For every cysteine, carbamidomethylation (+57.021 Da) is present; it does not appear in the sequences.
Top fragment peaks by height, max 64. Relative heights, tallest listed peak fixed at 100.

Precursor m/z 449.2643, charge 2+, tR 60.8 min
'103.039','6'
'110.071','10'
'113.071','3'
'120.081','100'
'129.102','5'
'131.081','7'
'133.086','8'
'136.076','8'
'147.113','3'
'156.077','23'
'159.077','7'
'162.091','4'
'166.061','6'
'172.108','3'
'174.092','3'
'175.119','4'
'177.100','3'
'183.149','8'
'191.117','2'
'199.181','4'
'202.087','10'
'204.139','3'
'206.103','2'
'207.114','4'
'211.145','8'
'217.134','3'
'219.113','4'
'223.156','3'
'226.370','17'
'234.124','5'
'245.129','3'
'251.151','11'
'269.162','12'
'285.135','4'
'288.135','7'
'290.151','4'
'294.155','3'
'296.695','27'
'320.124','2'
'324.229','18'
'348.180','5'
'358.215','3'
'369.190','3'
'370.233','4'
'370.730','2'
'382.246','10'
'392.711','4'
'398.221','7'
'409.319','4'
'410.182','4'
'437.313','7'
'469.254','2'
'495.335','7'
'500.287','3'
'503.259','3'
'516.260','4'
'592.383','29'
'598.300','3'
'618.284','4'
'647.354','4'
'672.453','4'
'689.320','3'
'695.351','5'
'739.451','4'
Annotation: 120.081 [F immonium]; 592.383 [y5]; 296.695 [y5^2]; 156.077 [y1]; 324.229 [internal PIL]; 269.162 [y2]; 251.151 [y2-18]; 110.071 [H immonium]; 382.246 [y3]; 183.149 [internal PI-28]; 211.145 [internal PI]; 495.335 [y4]; 131.081 [a2]; 288.135 [b3-18]; 159.077 [b2]; 437.313 [internal PILL]; 370.233 [y6^2]; 739.451 [y6]; 217.134 [internal FP-28]; 245.129 [internal FP]; 358.215 [internal FPI]
Candidate peptides:
#1 ASFPILLH [confident, 99%]
Modified residues: none | Chemical formula: C44H68N10O10 | Calculated mass: 896.5120 Da | Protein's organism: Homo sapiens | Precursor neutral mass: 896.514 Da | Cleavage: one end was not made by the enzyme | Order not shown by the fragments: A1-S2

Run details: The biological source of the sample is Homo sapiens. The sample: strain: MCF7; material: cells; extract: pan-14-3-3 immunoprecipitation. The enzyme used for digestion was trypsin. Precursors were fragmented using HCD; instrument: Orbitrap Exploris 480.